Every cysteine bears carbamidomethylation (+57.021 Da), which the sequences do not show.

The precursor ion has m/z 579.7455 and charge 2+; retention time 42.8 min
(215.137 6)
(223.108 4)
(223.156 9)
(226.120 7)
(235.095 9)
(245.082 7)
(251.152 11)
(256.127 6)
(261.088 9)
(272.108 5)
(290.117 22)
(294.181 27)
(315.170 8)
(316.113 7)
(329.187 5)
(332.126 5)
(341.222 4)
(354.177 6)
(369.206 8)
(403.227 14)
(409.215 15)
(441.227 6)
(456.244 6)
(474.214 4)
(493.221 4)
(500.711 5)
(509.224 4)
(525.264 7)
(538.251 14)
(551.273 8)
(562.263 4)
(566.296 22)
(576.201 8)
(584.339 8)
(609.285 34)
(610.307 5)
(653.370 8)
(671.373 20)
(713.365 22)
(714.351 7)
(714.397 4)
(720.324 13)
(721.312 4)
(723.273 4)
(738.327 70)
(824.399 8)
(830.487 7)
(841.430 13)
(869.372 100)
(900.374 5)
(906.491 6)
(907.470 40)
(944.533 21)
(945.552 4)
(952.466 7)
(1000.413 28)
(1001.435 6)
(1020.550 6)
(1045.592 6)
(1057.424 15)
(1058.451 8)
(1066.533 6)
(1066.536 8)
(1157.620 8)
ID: TGMMEAEDFK
Confidence: 99%
Modified residues: none; Elemental formula: C48H75N11O18S2; Theoretical neutral mass: 1157.4733 Da; Precursor error: +2.7 ppm; Bonds covered: 6 of 9
What each peak is:
  294.18 y2
  538.25 y4
  609.29 y5
  738.33 y6
  869.37 y7
  1000.41 y8
  500.71 y8++
  290.12 b3
  720.32 y6-H2O
  721.31 y6-NH3
  272.11 b3-H2O
  316.11 int(AED)
  332.13 int(MEA)

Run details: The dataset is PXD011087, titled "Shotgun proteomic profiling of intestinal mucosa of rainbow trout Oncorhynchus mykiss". Organism: Oncorhynchus mykiss. Proteolysis: trypsin. Instrument of acquisition: TripleTOF 5600.